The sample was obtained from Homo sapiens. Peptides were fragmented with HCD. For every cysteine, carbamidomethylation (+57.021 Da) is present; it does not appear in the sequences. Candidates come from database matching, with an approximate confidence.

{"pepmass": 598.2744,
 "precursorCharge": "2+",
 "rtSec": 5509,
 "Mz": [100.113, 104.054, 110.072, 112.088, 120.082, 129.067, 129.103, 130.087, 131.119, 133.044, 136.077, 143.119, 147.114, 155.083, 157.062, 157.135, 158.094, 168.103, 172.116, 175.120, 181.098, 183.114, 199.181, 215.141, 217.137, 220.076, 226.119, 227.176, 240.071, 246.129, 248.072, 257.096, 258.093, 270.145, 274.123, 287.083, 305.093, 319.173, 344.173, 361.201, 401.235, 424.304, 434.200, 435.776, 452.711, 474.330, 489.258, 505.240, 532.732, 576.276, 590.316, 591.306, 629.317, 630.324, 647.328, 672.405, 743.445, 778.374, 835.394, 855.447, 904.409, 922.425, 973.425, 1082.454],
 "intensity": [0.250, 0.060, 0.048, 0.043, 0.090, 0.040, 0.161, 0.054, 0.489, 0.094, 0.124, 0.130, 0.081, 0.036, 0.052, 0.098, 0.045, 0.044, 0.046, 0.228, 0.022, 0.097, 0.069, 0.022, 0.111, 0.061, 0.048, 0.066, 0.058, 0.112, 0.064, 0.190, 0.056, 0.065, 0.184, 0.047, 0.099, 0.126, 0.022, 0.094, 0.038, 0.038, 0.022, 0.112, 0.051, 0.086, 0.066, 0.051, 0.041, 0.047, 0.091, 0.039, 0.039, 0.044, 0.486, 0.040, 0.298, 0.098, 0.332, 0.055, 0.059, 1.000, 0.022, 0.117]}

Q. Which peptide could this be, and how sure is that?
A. ICSGMGTQWR, very strong, 99%

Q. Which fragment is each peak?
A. 104.054 (immonium M), 112.088 (immonium R-NH3), 133.044 (immonium C(cam)), 158.094 (y1-NH3), 175.120 (y1), 220.076 (internal CS-CO), 246.129 (a2), 248.072 (internal CS), 274.123 (b2), 287.083 (internal CSG-H2O), 305.093 (internal CSG), 344.173 (y2-NH3), 361.201 (y2), 452.711 (y8-H2O²⁺), 489.258 (y3), 532.732 (y9-H2O²⁺), 590.316 (y4), 629.317 (y5-H2O), 647.328 (y5), 778.374 (y6), 835.394 (y7), 904.409 (y8-H2O), 922.425 (y8), 1082.454 (y9)

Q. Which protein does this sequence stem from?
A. Fatty acid synthase (FASN, P49327), residues 495 to 504.

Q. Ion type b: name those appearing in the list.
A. b2.

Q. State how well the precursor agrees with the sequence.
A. Against the calculated m/z of 598.2710, the error is +5.7 ppm.